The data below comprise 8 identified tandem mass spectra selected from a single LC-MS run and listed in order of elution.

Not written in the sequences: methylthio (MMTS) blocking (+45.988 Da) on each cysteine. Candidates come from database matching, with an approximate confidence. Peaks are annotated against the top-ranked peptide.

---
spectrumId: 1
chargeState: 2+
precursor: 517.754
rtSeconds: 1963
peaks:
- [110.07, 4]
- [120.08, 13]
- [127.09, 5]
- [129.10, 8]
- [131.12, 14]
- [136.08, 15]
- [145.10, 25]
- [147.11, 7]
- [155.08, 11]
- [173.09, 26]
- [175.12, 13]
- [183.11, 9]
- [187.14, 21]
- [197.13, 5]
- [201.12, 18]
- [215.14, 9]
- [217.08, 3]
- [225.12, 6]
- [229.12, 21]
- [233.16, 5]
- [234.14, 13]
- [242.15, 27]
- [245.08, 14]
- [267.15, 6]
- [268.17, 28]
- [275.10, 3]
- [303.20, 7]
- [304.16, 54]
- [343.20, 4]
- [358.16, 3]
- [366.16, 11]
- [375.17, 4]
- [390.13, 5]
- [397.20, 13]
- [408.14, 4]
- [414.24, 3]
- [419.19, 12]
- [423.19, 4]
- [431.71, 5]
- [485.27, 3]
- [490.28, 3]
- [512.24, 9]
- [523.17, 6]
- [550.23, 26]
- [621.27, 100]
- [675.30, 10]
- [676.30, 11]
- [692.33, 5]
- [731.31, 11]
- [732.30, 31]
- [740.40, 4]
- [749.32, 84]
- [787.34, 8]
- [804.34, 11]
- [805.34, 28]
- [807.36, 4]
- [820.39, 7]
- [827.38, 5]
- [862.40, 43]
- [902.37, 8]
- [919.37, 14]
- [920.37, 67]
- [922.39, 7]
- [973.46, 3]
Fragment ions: 175.12 is y1 +R | 304.16 is y2 +E | 419.19 is y3 +D | 550.23 is y4 +M | 621.27 is y5 +A | 749.32 is y6 +Q | 375.17 is y6(2+) | 862.40 is y7 +L | 431.71 is y7(2+) | 173.09 is b2 +AT | 414.24 is b4 +LQ | 485.27 is b5 +A | 731.31 is y6-18 | 732.30 is y6-17 | 366.16 is y6-18(2+) | 423.19 is y7-17(2+) | 155.08 is b2-18 | 268.17 is b3-18 | 397.20 is b4-17 | 145.10 is a2 | 187.14 is int TL-28 | 197.13 is int TL-18 | 215.14 is int TL | 217.08 is int DE-28 | 242.15 is int LQ | 245.08 is int DE | 343.20 is int TLQ
Best candidate: ATLQAMDER (confident, 99%)

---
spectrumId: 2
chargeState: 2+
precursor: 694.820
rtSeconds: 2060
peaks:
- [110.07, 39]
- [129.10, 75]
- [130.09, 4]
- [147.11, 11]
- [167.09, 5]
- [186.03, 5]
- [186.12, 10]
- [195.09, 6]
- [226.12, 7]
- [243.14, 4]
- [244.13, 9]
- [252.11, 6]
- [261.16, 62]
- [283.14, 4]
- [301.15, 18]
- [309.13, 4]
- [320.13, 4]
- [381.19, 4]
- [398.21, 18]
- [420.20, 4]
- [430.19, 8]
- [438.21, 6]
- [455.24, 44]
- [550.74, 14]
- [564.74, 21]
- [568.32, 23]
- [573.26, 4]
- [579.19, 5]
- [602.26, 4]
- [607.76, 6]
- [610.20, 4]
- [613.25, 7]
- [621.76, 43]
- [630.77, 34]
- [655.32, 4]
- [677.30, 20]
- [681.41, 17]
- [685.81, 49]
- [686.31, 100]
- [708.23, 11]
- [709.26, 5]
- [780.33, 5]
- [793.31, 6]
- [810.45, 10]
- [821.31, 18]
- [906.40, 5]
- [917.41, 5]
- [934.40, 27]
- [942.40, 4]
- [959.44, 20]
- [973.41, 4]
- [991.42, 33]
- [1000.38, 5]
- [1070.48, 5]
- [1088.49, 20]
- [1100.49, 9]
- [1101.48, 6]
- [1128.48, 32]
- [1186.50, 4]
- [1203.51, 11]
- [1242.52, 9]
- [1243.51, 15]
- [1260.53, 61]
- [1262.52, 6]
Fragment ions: 147.11 is y1 +K | 261.16 is y2 +N | 398.21 is y3 +H | 455.24 is y4 +G | 568.32 is y5 +L | 810.45 is y7 +EL | 959.44 is y8 +C | 1088.49 is y9 +E | 1203.51 is y10 +D | 602.26 is y10(2+) | 1260.53 is y11 +G | 630.77 is y11(2+) | 186.12 is b2 +KG | 301.15 is b3 +D | 430.19 is b4 +E | 579.19 is b5 +C | 708.23 is b6 +E | 821.31 is b7 +L | 934.40 is b8 +L | 991.42 is b9 +G | 1128.48 is b10 +H | 564.74 is b10(2+) | 1242.52 is b11 +N | 621.76 is b11(2+) | 129.10 is y1-18 | 130.09 is y1-17 | 243.14 is y2-18 | 244.13 is y2-17 | 381.19 is y3-17 | 438.21 is y4-17 | 1070.48 is y9-18 | 1243.51 is y11-17 | 283.14 is b3-18 | 973.41 is b9-18 | 613.25 is b11-17(2+) | 906.40 is a8 | 685.81 is prec-18(2+) | 686.31 is prec-17(2+) | 167.09 is int GH-28 | 195.09 is int GH | 252.11 is int HN | 309.13 is int GHN | 110.07 is H immonium
Best candidate: KGDECELLGHNK (confident, 99%)

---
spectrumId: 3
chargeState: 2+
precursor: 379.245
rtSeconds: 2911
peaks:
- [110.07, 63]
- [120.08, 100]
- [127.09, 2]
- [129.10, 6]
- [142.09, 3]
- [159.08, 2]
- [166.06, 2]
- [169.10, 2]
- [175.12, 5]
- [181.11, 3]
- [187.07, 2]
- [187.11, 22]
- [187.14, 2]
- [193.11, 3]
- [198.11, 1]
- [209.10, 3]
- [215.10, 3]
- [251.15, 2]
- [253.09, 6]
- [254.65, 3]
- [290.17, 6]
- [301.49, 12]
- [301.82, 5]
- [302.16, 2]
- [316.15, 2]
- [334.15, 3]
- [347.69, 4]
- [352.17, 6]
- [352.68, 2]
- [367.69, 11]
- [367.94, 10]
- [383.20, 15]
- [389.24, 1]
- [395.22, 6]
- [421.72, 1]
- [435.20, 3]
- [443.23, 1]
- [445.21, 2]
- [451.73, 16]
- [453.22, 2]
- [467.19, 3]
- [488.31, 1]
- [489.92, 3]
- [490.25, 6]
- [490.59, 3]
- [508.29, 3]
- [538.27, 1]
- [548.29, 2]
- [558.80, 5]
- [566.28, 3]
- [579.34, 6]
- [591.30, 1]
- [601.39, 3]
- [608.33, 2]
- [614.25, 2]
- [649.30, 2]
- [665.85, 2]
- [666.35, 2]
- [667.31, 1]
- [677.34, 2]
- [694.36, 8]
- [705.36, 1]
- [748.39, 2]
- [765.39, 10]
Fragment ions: 389.24 is y3 +ELK | 488.31 is y4 +V | 601.39 is y5 +I | 129.10 is a2
Best candidate: GVIVELK (probable, 90%)

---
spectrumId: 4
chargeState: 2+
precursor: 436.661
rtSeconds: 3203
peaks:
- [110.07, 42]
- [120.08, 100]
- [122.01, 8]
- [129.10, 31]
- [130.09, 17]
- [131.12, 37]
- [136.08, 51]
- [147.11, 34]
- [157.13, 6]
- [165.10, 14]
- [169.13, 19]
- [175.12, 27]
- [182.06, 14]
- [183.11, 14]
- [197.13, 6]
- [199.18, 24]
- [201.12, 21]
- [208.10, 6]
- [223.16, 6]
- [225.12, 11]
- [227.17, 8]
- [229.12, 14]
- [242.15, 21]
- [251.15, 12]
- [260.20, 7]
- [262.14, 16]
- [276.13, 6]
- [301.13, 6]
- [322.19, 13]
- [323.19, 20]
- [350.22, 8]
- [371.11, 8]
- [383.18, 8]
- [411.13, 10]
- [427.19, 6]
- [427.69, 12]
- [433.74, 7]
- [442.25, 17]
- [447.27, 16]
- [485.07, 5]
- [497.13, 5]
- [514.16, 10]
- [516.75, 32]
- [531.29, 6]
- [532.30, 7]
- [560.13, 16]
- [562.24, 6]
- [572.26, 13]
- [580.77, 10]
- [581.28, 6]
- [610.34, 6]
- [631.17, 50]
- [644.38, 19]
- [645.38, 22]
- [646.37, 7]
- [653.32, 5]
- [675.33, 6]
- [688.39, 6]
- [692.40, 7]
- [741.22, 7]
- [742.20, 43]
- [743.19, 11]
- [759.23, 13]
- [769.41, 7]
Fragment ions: 147.11 is y1 +K | 262.14 is y2 +D | 411.13 is y3 +C | 560.13 is y4 +C | 631.17 is y5 +A | 759.23 is y6 +Q | 242.15 is b2 +LQ | 129.10 is y1-18 | 130.09 is y1-17 | 741.22 is y6-18 | 742.20 is y6-17 | 371.11 is y6-18(2+) | 225.12 is b2-17 | 485.07 is int ACCD
Best candidate: LQACCDK (probable, 90%)

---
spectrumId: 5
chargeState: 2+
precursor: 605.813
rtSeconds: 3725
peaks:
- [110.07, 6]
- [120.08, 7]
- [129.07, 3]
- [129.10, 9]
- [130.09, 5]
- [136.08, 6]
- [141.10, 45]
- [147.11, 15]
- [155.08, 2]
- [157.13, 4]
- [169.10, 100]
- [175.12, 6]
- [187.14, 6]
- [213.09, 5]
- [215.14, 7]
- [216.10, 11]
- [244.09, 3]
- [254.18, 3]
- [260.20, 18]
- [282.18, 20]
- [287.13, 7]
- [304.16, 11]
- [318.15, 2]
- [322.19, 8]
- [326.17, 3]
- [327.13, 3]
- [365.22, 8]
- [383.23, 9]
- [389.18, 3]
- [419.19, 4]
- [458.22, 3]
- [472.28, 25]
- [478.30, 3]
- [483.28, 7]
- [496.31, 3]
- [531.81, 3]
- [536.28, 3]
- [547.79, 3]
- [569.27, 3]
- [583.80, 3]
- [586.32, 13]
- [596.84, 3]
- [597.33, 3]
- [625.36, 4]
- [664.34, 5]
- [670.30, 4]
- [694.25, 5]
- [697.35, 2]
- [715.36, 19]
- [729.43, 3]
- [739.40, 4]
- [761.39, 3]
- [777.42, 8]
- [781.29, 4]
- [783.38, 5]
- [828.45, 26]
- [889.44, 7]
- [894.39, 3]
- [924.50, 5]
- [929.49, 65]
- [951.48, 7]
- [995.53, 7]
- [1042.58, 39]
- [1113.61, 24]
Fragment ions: 147.11 is y1 +K | 536.28 is y4 +NFQ | 664.34 is y5 +Q | 777.42 is y6 +L | 924.50 is y7 +F | 995.53 is y8 +A | 216.10 is b2 +TN | 287.13 is b3 +A | 129.10 is y1-18 | 130.09 is y1-17 | 120.08 is F immonium
Best candidate: TNAFLQNFQK (probable, 90%)

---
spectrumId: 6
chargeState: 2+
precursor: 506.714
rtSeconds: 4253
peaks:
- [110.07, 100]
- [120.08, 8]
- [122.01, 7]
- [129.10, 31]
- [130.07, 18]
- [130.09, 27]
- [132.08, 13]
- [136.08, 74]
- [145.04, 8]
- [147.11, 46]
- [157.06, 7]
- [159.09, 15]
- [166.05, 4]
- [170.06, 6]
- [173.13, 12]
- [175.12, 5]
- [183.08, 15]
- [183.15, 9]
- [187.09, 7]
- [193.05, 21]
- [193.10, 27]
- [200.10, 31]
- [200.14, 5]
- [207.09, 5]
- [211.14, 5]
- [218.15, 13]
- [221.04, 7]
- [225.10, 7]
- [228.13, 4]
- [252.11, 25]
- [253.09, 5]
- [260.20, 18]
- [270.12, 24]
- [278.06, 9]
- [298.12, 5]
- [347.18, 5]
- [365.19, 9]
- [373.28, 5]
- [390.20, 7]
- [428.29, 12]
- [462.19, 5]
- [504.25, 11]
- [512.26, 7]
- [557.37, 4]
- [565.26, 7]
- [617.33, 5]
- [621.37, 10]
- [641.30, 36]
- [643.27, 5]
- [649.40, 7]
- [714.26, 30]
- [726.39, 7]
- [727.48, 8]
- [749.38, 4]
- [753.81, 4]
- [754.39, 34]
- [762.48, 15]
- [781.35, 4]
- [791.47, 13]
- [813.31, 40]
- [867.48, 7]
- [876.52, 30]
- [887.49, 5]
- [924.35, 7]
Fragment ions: 175.12 is y1 +R | 565.26 is y4 +QLC | 714.26 is y5 +C | 200.10 is b2 +AQ | 924.35 is y7-17 | 183.08 is b2-17
Best candidate: AQVCQLCR (probable, 90%)

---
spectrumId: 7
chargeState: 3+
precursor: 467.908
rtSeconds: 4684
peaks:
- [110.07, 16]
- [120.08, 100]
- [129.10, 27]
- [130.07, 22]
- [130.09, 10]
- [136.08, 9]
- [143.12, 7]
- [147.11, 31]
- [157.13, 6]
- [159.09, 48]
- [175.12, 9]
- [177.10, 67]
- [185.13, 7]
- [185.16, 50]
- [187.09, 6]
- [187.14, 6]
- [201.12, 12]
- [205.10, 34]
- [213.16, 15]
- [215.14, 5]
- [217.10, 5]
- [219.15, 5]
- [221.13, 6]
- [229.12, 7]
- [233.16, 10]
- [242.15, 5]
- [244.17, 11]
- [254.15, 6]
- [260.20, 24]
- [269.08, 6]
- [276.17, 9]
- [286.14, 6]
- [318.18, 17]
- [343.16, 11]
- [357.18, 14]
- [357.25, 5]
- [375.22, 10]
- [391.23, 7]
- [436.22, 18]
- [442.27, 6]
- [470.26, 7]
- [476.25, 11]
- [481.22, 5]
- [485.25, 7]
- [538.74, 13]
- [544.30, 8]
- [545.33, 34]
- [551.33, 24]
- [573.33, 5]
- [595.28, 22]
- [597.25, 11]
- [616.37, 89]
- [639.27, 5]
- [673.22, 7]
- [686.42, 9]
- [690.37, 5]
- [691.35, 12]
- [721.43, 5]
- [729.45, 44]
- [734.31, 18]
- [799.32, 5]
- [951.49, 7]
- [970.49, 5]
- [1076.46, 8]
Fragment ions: 147.11 is y1 +K | 391.23 is y3 +PF | 597.25 is y5 +GC | 734.31 is y6 +H | 481.22 is y8(2+) +NI | 1076.46 is y9 +D | 538.74 is y9(2+) | 595.28 is y10(2+) +I | 213.16 is b2 +IV | 129.10 is y1-18 | 130.09 is y1-17 | 276.17 is y2-18 | 185.16 is a2 | 343.16 is int IDN | 110.07 is H immonium | 120.08 is F immonium
Best candidate: IVIDNIHGCPFK (confident, 99%)
Probable co-eluting peptide: GFIAGIDLK, 2+, precursor 467.27. Ions: 205.10 is b2 | 260.20 is y2 | 318.18 is b3 | 375.22 is y3 | 616.37 is y6 | 729.45 is y7

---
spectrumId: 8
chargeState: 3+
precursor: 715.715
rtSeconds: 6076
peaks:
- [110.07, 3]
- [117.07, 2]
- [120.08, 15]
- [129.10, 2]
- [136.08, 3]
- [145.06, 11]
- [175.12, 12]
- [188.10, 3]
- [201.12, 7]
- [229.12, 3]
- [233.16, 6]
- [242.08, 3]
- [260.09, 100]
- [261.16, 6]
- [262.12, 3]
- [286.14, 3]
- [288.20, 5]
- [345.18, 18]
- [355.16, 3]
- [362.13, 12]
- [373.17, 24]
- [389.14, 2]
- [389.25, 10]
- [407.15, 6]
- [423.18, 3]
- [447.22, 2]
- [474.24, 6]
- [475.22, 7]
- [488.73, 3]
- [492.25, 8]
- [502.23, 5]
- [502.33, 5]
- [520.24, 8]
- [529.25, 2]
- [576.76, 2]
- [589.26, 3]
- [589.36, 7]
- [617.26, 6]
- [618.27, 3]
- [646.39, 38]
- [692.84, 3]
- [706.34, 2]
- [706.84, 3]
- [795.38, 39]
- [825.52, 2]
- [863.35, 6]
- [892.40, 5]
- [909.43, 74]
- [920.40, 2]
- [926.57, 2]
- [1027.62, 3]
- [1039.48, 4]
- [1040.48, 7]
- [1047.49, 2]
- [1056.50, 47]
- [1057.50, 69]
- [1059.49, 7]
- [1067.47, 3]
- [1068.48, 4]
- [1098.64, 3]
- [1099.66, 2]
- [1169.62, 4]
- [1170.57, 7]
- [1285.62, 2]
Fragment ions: 825.52 is y7 | 926.57 is y8 +T | 1027.62 is y9 +T | 1098.64 is y10 +A | 863.35 is b8 | 488.73 is b9(2+) +L | 1047.49 is b10 +A | 129.10 is y1-18 | 423.18 is b8-18(2+) | 110.07 is H immonium | 120.08 is F immonium
Best candidate: HCLTFASGLAATTTITHLLK (probable, 90%)

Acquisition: The sample under study is from Rattus norvegicus. Protease used: trypsin. Spectra were acquired by HCD fragmentation; the instrument was Orbitrap Exploris 480.